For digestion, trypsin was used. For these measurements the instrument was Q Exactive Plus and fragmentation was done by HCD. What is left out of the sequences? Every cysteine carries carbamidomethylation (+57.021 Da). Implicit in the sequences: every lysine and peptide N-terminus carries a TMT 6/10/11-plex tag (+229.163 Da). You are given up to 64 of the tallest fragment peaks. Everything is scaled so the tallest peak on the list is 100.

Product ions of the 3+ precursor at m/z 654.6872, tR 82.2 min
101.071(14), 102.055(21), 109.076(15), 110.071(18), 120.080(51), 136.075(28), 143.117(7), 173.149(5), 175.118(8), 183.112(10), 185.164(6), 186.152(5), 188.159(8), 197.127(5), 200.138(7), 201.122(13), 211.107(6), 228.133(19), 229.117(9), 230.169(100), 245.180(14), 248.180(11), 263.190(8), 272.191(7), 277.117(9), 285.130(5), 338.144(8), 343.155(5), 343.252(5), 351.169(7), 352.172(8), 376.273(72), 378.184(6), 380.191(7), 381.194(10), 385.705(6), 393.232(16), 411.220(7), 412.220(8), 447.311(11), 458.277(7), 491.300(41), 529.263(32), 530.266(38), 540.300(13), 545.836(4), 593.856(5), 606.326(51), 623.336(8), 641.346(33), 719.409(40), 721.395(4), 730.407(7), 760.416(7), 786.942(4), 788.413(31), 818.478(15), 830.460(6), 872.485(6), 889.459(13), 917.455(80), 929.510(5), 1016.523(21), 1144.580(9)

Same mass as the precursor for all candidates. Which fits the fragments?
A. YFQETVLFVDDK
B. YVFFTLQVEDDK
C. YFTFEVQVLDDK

Final answer: C, YFTFEVQVLDDK.

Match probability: 99%
Fragment matches: 230.169 whole tag, 917.455 b5+, 376.273 y1+, 606.326 y3+, 120.080 immonium F, 491.300 y2+, 719.409 y4+, 641.346 b3+, 788.413 b4+, 136.075 immonium Y, 1016.523 b6+, 102.055 immonium E, 228.133 VQ internal, 393.232 b1+, 818.478 y5+, 101.071 immonium Q, 540.300 b2+, 889.459 a5+, 201.122 EV-CO internal, 229.117 EV internal, 1144.580 b7+, 277.117 FE internal, 623.336 b3-H2O+, 200.138 VQ-CO internal, 760.416 a4+, 211.107 EV-H2O internal, 929.510 y6-NH3+